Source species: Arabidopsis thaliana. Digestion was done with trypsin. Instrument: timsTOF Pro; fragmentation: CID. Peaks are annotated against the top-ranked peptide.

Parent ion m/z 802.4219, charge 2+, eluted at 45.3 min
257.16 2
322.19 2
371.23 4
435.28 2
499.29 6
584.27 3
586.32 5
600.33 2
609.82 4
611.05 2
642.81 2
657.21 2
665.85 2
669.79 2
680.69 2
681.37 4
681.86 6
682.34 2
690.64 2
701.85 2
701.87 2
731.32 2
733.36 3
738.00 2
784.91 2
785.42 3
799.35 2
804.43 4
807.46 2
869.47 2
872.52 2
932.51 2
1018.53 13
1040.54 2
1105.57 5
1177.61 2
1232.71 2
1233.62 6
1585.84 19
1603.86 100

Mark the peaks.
[(322.19, "y2 +FR"), (435.28, "y3 +I"), (1018.53, "y8"), (1105.57, "y9 +S"), (1233.62, "y10 +Q"), (681.37, "y11++ +K"), (371.23, "b3 +ELK"), (499.29, "b4 +Q"), (586.32, "b5 +S"), (1040.54, "b9"), (1603.86, "prec")]

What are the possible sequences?
ELKQSPDLEEIFR
Chance of being right: 99%